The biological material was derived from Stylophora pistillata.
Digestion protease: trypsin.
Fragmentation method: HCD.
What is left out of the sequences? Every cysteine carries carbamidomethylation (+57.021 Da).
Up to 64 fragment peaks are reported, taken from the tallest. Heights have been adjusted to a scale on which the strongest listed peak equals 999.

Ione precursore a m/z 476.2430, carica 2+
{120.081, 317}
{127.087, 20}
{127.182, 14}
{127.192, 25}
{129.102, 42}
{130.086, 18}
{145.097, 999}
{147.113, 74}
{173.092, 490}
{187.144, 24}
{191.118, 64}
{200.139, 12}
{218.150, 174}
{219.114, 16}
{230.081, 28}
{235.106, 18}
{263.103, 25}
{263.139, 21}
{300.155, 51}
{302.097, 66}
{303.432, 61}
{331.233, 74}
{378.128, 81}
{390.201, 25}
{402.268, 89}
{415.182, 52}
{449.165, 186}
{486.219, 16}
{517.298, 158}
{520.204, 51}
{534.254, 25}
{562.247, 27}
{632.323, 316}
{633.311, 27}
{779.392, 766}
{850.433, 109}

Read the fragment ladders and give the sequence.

The precursor has m/z 476.2430 and charge 2+, which gives a neutral mass of 950.471 Da.

For the y series, read from the C-terminus and start from water plus a proton (19.018):
y1 147.113: +128.095 = K
y2 218.150: +71.037 = A
y3 331.233: +113.083 = L/I
y4 402.268: +71.035 = A
y5 517.298: +115.030 = D
y6 632.323: +115.025 = D
y7 779.392: +147.069 = F
y8 850.433: +71.041 = A
The gap from the last y ion to the whole peptide (MH+) is 101.05, which corresponds to T

The matched sequence, TAFDDAIAK, has a theoretical mass of 950.471 Da. These steps cannot tell L from I.

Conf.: 99%
Peak labels: 145.097: a2; 779.392: y7; 173.092: b2; 120.081: imm. F; 632.323: y6; 449.165: internal AFDD; 218.150: y2; 517.298: y5; 850.433: y8; 402.268: y4; 378.128: internal FDD; 331.233: y3; 147.113: y1; 302.097: internal DDA; 191.118: internal AF-CO; 415.182: internal DDAI; 300.155: internal DAI; 129.102: y1-H2O; 390.201: y7 2+; 263.103: internal FD; 235.106: internal FD-CO; 130.086: y1-NH3; 219.114: internal AF; 200.139: y2-H2O